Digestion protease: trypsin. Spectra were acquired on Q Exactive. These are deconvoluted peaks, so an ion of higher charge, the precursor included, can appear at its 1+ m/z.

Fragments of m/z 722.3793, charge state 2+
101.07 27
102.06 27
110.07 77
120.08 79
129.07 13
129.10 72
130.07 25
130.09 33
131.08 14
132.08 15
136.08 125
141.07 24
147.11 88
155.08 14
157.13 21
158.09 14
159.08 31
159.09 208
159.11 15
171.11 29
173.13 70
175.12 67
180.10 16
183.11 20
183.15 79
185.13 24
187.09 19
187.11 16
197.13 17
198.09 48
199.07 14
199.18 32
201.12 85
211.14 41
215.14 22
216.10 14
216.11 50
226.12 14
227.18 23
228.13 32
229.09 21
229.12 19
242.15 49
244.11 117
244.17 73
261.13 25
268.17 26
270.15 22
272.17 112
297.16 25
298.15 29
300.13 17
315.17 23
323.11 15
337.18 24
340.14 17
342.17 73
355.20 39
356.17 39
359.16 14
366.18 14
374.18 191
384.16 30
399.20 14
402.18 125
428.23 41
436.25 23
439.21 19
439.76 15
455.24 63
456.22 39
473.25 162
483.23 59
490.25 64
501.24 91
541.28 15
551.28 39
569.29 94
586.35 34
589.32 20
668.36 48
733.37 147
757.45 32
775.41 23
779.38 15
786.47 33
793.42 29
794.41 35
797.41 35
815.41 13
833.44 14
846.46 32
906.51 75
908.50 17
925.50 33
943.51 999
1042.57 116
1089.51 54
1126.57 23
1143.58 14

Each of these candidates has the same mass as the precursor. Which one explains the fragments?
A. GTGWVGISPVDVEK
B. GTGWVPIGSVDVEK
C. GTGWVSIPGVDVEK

B, which is GTGWVPIGSVDVEK. Ion types: b and y; matched: 9 for A, 11 for B and 9 for C.

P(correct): 0.99
Assignments: y1 147.11 | y4 490.25 | y5 589.32 | y7 733.37 | y8 846.46 | y9 943.51 | y10 1042.57 | b2 159.08 | b3 216.10 | b4 402.18 | b5 501.24 | y1-H2O 129.10 | y1-NH3 130.09 | y9-H2O 925.50 | b2-H2O 141.07 | b3-H2O 198.09 | b4-H2O 384.16 | b5-H2O 483.23 | a2 131.08 | a4 374.18 | a5 473.25 | SV-CO internal 159.11 | IG internal 171.11 | PI-CO internal 183.15 | SV internal 187.11 | VP internal 197.13 | VE-CO internal 201.12 | PI internal 211.14 | GW-CO internal 216.11 | VE internal 229.12 | GW internal 244.11 | PIG internal 268.17 | PIGS internal 355.20 | GSVD internal 359.16 | PIGSVD internal 569.29 | immonium E 102.06 | immonium W 159.09